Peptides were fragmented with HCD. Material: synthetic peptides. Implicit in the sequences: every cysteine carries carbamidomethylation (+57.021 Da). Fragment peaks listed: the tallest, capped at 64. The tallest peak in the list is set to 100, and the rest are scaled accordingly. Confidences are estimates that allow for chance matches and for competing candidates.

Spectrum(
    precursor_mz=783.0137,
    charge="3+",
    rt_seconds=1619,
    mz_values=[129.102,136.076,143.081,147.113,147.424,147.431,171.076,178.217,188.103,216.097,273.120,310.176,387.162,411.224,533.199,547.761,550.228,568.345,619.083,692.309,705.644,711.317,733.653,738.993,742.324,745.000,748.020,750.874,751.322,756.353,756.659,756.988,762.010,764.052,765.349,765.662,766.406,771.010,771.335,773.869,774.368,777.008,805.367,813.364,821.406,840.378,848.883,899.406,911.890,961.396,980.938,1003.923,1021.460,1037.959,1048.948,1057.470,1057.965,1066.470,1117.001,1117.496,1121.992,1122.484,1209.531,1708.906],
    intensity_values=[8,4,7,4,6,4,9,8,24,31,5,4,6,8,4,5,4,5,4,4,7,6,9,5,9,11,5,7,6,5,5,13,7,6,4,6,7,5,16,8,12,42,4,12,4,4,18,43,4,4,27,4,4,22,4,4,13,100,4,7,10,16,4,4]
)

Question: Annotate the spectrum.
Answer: 147.113 (y1); 310.176 (y2); 411.224 (y3); 547.761 (y8++); 1209.531 (y9); 813.364 (y12++); 848.883 (y13++); 899.406 (y14++); 980.938 (y15++); 1037.959 (y16++); 692.309 (y16+++); 1066.470 (y17++); 711.317 (y17+++); 1117.001 (y18++); 745.000 (y18+++); 216.097 (b2); 273.120 (b3); 387.162 (b4); 550.228 (b5); 129.102 (y1-H2O); 1057.470 (y17-H2O++); 1057.965 (y17-NH3++); 533.199 (b5-NH3); 188.103 (a2); 777.008 (parent-H2O+++); 136.076 (immonium Y); 1117.496 (y18++ isotope)

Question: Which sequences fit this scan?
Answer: NTGNYTACQKDLCCHLTYK (confidence 99%)